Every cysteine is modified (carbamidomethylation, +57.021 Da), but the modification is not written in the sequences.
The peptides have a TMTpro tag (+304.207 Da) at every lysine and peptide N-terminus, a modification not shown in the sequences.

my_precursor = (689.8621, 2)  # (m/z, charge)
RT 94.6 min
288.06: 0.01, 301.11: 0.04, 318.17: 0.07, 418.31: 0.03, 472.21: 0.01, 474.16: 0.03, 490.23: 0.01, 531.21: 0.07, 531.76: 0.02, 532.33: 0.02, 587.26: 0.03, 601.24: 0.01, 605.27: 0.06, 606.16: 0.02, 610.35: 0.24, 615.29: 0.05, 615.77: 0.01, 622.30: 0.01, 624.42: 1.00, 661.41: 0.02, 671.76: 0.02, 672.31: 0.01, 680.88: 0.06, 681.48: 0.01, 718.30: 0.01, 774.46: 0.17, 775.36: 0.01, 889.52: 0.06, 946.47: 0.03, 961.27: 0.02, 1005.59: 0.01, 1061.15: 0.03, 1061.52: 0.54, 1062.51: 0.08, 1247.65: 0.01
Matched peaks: 318.17 y2 | 605.27 y5 | 418.31 b1 | 661.41 b3 | 774.46 b4 | 889.52 b5 | 946.47 b6 | 1061.52 b7 | 1247.65 b8 | 301.11 y2-NH3 | 472.21 y4-H2O | 587.26 y5-H2O | 680.88 prec-H2O²⁺ | 606.16 y5 isotope | 775.36 b4 isotope | 1062.51 b7 isotope
Peptide call: INEIDGDWL
Confidence: 0.99
Runners-up: none in contention
Modified residues: only the fixed ones; Precursor mass error: -0.3 ppm; Share of listed intensity explained: 44%; Backbone bonds with an ion: 7 of 8; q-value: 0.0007; Source protein: Iron(III) dicitrate transport system, periplasmic iron-binding protein FecB (KY5_3421, A0A291Q9R6); Residues: 260-268; Species: Streptomyces formicae; Observed mass: 1377.710 Da; Cleavage: one end was not made by the enzyme

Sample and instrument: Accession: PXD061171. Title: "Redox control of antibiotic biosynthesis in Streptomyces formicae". Sample: Streptomyces formicae. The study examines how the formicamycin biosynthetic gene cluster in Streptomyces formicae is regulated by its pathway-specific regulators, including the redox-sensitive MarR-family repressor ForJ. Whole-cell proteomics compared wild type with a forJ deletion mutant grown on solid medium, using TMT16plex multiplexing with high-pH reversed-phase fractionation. Conditions of this sample: material: whole-cell biomass; medium: SFM agar; time: 5 days growth. The digest was prepared with trypsin. The measurements used Orbitrap Eclipse as the mass spectrometer and CID for fragmentation. Fragment m/z values are accurate only to about 0.5.